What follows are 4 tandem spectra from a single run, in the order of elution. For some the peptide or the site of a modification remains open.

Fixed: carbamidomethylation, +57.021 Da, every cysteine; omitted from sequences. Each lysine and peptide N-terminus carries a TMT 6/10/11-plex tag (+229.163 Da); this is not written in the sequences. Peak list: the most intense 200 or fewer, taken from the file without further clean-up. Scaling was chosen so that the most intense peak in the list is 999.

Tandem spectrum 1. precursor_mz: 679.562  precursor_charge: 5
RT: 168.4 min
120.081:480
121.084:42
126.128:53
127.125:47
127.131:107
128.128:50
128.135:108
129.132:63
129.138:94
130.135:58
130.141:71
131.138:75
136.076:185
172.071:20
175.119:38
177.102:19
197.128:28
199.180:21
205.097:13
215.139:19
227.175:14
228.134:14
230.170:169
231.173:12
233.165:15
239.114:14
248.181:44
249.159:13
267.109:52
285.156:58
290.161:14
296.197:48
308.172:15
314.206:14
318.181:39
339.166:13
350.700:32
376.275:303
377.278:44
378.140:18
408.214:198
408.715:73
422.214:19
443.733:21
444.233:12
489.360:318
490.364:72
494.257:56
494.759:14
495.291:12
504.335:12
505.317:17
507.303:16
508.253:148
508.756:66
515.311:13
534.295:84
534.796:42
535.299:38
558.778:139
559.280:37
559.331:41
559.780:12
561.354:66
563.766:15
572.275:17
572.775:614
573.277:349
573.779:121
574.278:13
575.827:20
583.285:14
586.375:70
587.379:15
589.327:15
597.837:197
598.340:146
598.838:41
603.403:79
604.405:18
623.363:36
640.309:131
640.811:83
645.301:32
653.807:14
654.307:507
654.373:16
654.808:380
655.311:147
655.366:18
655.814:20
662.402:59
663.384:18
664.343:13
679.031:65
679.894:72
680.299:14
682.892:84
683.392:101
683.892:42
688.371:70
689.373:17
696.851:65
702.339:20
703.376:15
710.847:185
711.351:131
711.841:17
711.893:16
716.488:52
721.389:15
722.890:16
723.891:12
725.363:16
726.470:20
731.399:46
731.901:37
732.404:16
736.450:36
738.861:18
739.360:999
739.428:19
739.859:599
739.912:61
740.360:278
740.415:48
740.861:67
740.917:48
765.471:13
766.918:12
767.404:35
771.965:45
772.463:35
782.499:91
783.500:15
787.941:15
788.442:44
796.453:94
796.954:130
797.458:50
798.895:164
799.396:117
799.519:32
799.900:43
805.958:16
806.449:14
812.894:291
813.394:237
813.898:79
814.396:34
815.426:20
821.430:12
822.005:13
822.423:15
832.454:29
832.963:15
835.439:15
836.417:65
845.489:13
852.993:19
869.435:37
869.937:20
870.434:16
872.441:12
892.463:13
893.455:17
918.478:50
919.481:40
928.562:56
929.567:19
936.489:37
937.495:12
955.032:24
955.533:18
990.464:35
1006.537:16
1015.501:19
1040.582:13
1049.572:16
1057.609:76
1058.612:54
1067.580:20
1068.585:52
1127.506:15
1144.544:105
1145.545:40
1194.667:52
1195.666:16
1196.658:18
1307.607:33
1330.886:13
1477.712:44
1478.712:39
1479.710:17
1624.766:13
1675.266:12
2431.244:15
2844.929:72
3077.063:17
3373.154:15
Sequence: GRQEDAEEYLGFILNGLHEEM[+15.9949]LNLK with an M+1 precursor - 0.75 / GRQEDAEEYLGFILN[+0.9840]GLHEEM[+15.9949]LNLK - 0.15
Observed mass: 3392.774 Da (M+1 peak)
Fragment ions under the best match:
376.275	y1+ +K
489.360	y2+ +L
603.403	y3+ +N
716.488	y4+ +L
350.700	b4++
815.426	b5+ +D
408.214	b5++
443.733	b6++ +A
1015.501	b7+ +E
508.253	b7++
1144.544	b8+ +E
572.775	b8++
1307.607	b9+ +Y
654.307	b9++
710.847	b10++ +L
1477.712	b11+ +G
739.360	b11++
812.894	b12++ +F
869.435	b13++ +I
586.375	y3-NH3+
799.519	y5-CH4SO+
928.562	y6-CH4SO+
1057.609	y7-CH4SO+
1194.667	y8-CH4SO+
1127.506	b8-NH3+
563.766	b8-H2O++
645.301	b9-H2O++
702.339	b10-NH3++
172.071	int NG
177.102	int GF-CO
199.180	int IL-CO
205.097	int GF
227.175	int IL
228.134	int LN
239.114	int HE-CO
267.109	int HE
285.156	int LNG
308.172	int GLH
318.181	int LGF
422.214	int NGLH
120.081	F immonium
136.076	Y immonium
230.170	tag ion
126.128	tag reporter
127.125	tag reporter
127.131	tag reporter
128.128	tag reporter
128.135	tag reporter
129.132	tag reporter
129.138	tag reporter
130.135	tag reporter
130.141	tag reporter
131.138	tag reporter
121.084	F immonium isotope
231.173	tag ion isotope
377.278	y1+ isotope
408.715	b5++ isotope
444.233	b6++ isotope
490.364	y2+ isotope
508.756	b7++ isotope
573.277	b8++ isotope
573.779	b8++ 2nd isotope
574.278	b8++ 3rd isotope
587.379	y3-NH3+ isotope
604.405	y3+ isotope
654.808	b9++ isotope
655.311	b9++ 2nd isotope
655.814	b9++ 3rd isotope
711.351	b10++ isotope
739.859	b11++ isotope
740.360	b11++ 2nd isotope
740.861	b11++ 3rd isotope
813.394	b12++ isotope
813.898	b12++ 2nd isotope
814.396	b12++ 3rd isotope
869.937	b13++ isotope
870.434	b13++ 2nd isotope
929.567	y6-CH4SO+ isotope
1058.612	y7-CH4SO+ isotope
1145.545	b8+ isotope
1195.666	y8-CH4SO+ isotope
1478.712	b11+ isotope
1479.710	b11+ 2nd isotope

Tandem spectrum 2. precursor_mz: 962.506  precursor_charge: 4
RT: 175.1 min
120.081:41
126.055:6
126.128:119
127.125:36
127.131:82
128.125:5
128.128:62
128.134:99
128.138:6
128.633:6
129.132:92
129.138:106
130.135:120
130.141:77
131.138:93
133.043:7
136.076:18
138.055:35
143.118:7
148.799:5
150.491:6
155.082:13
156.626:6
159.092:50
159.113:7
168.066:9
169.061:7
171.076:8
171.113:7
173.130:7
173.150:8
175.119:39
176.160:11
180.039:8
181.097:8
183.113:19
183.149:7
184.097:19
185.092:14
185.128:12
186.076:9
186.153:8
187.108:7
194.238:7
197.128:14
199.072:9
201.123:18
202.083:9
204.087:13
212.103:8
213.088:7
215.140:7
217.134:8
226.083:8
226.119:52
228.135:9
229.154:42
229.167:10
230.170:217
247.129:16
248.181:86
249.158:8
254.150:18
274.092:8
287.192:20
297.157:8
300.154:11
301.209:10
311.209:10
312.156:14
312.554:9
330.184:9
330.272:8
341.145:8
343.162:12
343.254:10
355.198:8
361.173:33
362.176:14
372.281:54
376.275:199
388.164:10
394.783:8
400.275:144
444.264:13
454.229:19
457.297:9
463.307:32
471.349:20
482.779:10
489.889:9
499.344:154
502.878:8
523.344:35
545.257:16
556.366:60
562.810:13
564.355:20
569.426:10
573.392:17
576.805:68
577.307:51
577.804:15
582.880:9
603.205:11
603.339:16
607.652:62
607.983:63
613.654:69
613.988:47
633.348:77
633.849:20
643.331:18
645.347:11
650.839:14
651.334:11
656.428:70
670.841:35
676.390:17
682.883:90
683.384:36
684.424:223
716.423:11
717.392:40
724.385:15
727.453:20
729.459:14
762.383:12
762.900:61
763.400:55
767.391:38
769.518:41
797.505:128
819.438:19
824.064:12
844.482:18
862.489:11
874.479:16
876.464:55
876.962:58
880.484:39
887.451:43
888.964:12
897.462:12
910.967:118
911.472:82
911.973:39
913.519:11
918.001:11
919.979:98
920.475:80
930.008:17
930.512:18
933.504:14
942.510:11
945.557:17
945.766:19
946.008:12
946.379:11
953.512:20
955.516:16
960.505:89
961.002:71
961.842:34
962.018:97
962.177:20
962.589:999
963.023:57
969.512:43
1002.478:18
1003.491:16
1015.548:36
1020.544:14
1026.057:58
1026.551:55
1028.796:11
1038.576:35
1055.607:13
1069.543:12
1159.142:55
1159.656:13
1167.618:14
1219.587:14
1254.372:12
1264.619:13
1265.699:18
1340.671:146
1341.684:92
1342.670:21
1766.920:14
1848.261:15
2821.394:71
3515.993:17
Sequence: MLELQNGHIVCLNSVLALSAIPGAIDYCTSK with an M+1 precursor - 0.90
Observed mass: 3845.995 Da (M+1 peak)
Order not fixed by the main ion series: M1-E3, N6-G7, A17-I21, P22-I25
Fragment ions:
376.275	y1+ +K
463.307	y2+ +S
564.355	y3+ +T
724.385	y4+ +C
887.451	y5+ +Y
1002.478	y6+ +D
1340.671	y10+
670.841	y10++
603.339	b3+ +MLE
716.423	b4+ +L
844.482	b5+ +Q
1015.548	b7+ +NG
576.805	b8++ +H
1265.699	b9+ +I
633.348	b9++
682.883	b10++ +V
762.900	b11++ +C
819.438	b12++ +L
876.464	b13++ +N
919.979	b14++ +S
969.512	b15++ +V
1026.057	b16++ +L
946.008	y16-H2O++
910.967	b14-H2O++
960.505	b15-H2O++
226.119	int PGA
300.154	int AID
388.164	int CLN
454.229	int PGAID
133.043	C(cam) immonium
136.076	Y immonium
230.170	tag ion
126.128	tag reporter
127.125	tag reporter
127.131	tag reporter
128.125	tag reporter
128.128	tag reporter
128.134	tag reporter
128.138	tag reporter
129.132	tag reporter
129.138	tag reporter
130.135	tag reporter
130.141	tag reporter
131.138	tag reporter
577.307	b8++ isotope
577.804	b8++ 2nd isotope
633.849	b9++ isotope
683.384	b10++ isotope
763.400	b11++ isotope
876.962	b13++ isotope
911.472	b14-H2O++ isotope
911.973	b14-H2O++ 2nd isotope
920.475	b14++ isotope
961.002	b15-H2O++ isotope
1026.551	b16++ isotope
1341.684	y10+ isotope

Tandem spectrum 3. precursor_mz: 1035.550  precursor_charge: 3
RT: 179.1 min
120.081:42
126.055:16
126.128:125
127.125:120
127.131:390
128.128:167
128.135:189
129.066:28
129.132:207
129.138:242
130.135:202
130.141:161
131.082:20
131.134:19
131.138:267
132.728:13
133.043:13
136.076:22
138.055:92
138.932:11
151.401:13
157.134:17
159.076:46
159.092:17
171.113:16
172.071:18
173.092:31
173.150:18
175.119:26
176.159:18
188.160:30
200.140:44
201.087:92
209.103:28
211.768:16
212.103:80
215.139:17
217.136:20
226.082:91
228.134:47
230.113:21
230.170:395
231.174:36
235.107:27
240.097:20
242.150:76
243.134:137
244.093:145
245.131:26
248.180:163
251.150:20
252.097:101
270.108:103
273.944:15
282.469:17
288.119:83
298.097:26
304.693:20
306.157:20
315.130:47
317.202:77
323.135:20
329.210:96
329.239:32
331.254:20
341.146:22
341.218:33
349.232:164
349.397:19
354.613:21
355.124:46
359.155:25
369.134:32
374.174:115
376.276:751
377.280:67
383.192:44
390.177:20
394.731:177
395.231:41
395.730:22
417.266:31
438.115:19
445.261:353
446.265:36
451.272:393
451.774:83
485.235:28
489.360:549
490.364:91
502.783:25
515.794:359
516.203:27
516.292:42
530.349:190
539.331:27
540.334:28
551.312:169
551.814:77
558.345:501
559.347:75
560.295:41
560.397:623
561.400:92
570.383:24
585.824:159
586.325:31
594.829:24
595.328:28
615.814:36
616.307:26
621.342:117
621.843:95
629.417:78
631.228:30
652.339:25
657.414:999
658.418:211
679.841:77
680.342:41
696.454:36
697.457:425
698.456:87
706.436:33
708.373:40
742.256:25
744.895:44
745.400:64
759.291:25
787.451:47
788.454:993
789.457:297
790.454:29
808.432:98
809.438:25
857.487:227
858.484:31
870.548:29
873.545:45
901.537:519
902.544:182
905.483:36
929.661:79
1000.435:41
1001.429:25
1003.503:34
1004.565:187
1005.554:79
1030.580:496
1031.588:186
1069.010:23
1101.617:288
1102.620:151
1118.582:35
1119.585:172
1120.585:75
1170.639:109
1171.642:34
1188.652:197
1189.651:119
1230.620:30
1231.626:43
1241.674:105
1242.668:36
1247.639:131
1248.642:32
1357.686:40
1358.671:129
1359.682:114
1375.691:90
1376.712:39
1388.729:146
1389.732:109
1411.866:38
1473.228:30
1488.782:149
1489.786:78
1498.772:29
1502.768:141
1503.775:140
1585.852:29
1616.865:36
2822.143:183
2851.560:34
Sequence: SQIVMLEASAENILQQDFCHAIK with an M+1 precursor - 0.99
Observed mass: 3103.628 Da (M+1 peak)
Order not fixed by the main ion series: A10-E11
Fragment ions:
376.276	y1+ +K
489.360	y2+ +I
560.397	y3+ +A
697.457	y4+ +H
349.232	y4++
857.487	y5+ +C
502.783	y6++ +F
1119.585	y7+ +D
560.295	y7++
1247.639	y8+ +Q
1375.691	y9+ +Q
1488.782	y10+ +L
744.895	y10++
317.202	b1+ +S
445.261	b2+ +Q
558.345	b3+ +I
657.414	b4+ +V
788.454	b5+ +M
901.537	b6+ +L
1030.580	b7+ +E
1101.617	b8+ +A
1188.652	b9+ +S
1388.729	b11+ +AE
1502.768	b12+ +N
1230.620	y8-NH3+
615.814	y8-NH3++
1357.686	y9-H2O+
1358.671	y9-NH3+
679.841	y9-NH3++
540.334	b3-H2O+
1170.639	b9-H2O+
1241.674	b10-H2O+
417.266	a2+
530.349	a3+
629.417	a4+
873.545	a6+
131.082	int AS-CO
159.076	int AS
173.092	int EA-CO
200.140	int NI-CO
201.087	int EA
209.103	int HA
212.103	int ASA-H2O
215.139	int LE-CO
217.136	int ML-CO
226.082	int EN-H2O
228.134	int NI
230.113	int ASA
242.150	int QI
243.134	int LE
244.093	int EN
245.131	int ML
270.108	int EAS-H2O
288.119	int EAS
298.097	int CH
315.130	int AEN
341.218	int QIV
359.155	int EASA
369.134	int CHA
374.174	int MLE
485.235	int LQQD
516.203	int FCHA
120.081	F immonium
133.043	C(cam) immonium
230.170	tag ion
126.128	tag reporter
127.125	tag reporter
127.131	tag reporter
128.128	tag reporter
128.135	tag reporter
129.132	tag reporter
129.138	tag reporter
130.135	tag reporter
130.141	tag reporter
131.134	tag reporter
131.138	tag reporter
231.174	tag ion isotope
377.280	y1+ isotope
446.265	b2+ isotope
490.364	y2+ isotope
559.347	b3+ isotope
561.400	y3+ isotope
658.418	b4+ isotope
680.342	y9-NH3++ isotope
698.456	y4+ isotope
745.400	y10++ isotope
789.457	b5+ isotope
790.454	b5+ 2nd isotope
858.484	y5+ isotope
902.544	b6+ isotope
1031.588	b7+ isotope
1102.620	b8+ isotope
1120.585	y7+ isotope
1171.642	b9-H2O+ isotope
1189.651	b9+ isotope
1231.626	y8-NH3+ isotope
1242.668	b10-H2O+ isotope
1248.642	y8+ isotope
1359.682	y9-NH3+ isotope
1389.732	b11+ isotope
1489.786	y10+ isotope
1503.775	b12+ isotope

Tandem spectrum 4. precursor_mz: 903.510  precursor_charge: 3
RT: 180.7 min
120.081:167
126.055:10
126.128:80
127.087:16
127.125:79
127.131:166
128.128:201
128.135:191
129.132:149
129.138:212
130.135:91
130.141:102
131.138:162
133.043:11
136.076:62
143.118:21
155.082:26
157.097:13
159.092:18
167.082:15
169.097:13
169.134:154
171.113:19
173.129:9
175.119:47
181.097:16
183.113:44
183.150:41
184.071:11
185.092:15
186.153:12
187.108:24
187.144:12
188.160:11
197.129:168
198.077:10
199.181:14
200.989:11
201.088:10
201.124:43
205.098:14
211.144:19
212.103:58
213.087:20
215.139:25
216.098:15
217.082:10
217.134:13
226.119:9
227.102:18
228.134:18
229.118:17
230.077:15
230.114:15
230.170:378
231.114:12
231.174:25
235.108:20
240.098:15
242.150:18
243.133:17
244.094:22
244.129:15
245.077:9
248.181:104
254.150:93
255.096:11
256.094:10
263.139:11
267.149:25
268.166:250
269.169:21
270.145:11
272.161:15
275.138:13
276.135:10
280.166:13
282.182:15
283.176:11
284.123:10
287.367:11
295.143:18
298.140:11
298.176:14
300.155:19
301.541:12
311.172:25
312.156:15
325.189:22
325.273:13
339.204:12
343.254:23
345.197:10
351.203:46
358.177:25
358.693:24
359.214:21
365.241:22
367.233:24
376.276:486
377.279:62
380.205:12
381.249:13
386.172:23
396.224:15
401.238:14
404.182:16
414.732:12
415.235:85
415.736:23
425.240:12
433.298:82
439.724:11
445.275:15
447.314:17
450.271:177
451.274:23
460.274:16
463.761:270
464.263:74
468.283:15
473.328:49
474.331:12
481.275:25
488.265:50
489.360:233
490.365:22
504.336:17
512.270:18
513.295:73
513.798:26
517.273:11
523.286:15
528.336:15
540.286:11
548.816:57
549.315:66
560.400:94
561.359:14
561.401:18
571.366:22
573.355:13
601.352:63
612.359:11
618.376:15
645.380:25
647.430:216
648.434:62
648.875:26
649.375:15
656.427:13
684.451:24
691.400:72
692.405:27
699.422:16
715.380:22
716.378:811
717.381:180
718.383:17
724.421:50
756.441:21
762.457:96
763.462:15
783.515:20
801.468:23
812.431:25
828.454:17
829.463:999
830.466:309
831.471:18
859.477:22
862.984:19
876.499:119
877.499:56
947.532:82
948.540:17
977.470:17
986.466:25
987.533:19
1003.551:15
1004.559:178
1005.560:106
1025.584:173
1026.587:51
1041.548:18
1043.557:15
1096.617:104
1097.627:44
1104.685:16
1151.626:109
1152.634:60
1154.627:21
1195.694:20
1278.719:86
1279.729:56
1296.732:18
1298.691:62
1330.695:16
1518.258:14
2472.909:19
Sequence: GNSLDIPVAVTIFFGANDSALK with an M+1 precursor - 0.99
Observed mass: 2707.508 Da (M+1 peak)
Order not fixed by the main ion series: G1-N2, P7-V8
Fragment ions:
376.276	y1+ +K
489.360	y2+ +L
560.400	y3+ +A
647.430	y4+ +S
762.457	y5+ +D
876.499	y6+ +N
947.532	y7+ +A
1004.559	y8+ +G
1151.626	y9+ +F
1298.691	y10+ +F
401.238	b2+ +GN
488.265	b3+ +S
601.352	b4+ +L
716.378	b5+ +D
829.463	b6+ +I
1025.584	b8+ +PV
1096.617	b9+ +A
1195.694	b10+ +V
1296.732	b11+ +T
859.477	y6-NH3+
987.533	y8-NH3+
812.431	b6-NH3+
1278.719	b11-H2O+
460.274	a3+
573.355	a4+
801.468	a6+
143.118	int VA-CO
169.134	int PV-CO
171.113	int VA
173.129	int SL-CO
183.113	int SL-H2O
183.150	int IP-CO
187.144	int TI-CO
197.129	int PV
201.124	int SL
205.098	int FG
211.144	int IP
215.139	int TI
229.118	int LD
230.077	int ND
254.150	int AVT-H2O
267.149	int FF-CO
268.166	int PVA
272.161	int AVT
276.135	int FGA
295.143	int FF
367.233	int PVAV
381.249	int IPVA
425.240	int DIPV
468.283	int PVAVT
120.081	F immonium
230.170	tag ion
126.128	tag reporter
127.125	tag reporter
127.131	tag reporter
128.128	tag reporter
128.135	tag reporter
129.132	tag reporter
129.138	tag reporter
130.135	tag reporter
130.141	tag reporter
131.138	tag reporter
231.174	tag ion isotope
269.169	int PVA isotope
377.279	y1+ isotope
490.365	y2+ isotope
561.401	y3+ isotope
648.434	y4+ isotope
717.381	b5+ isotope
718.383	b5+ 2nd isotope
763.462	y5+ isotope
830.466	b6+ isotope
831.471	b6+ 2nd isotope
877.499	y6+ isotope
948.540	y7+ isotope
1005.560	y8+ isotope
1026.587	b8+ isotope
1097.627	b9+ isotope
1152.634	y9+ isotope
1279.729	b11-H2O+ isotope

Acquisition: The sample derives from Homo sapiens. Sample conditions: material: lung tissue; clinical group: never-smoker lung adenocarcinoma without EGFR or ALK alteration; extract: tryptic peptides, high-pH reversed-phase fraction, global proteome; fraction: 20. For digestion, trypsin was used. These are HCD spectra acquired on Q Exactive.